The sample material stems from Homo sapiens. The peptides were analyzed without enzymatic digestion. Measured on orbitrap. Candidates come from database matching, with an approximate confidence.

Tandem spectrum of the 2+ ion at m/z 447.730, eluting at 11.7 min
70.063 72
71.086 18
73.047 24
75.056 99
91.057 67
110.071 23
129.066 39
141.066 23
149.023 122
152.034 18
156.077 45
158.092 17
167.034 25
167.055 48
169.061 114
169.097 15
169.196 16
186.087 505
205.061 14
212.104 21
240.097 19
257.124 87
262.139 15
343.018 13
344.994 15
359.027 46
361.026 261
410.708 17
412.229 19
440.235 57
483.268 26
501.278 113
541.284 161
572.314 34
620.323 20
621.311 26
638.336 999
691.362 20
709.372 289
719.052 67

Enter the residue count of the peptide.
The peptide is 9 residues long.

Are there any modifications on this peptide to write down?
No modification to report.

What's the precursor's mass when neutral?
In daltons, 893.445, from (m/z − 1.00728) × 2.

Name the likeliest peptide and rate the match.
{"GQAPTGRAH": "99%"}

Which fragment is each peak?
70.06 (immonium P), 110.07 (immonium H), 156.08 (y1), 158.09 (a2), 169.06 (b2-NH3), 169.10 (int AP), 186.09 (b2), 240.10 (b3-NH3), 257.12 (b3), 262.14 (y5-H2O^2), 410.71 (y8-NH3^2), 412.23 (int PTGR), 440.24 (y4), 483.27 (int PTGRA), 541.28 (y5), 620.32 (y6-H2O), 621.31 (y6-NH3), 638.34 (y6), 691.36 (y7-H2O), 709.37 (y7)

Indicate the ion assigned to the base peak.
Peak at m/z 638.336, assigned y6: the last 6 residues (PTGRAH), charge 1+.

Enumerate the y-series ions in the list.
y1, y4, y5, y6 and y7.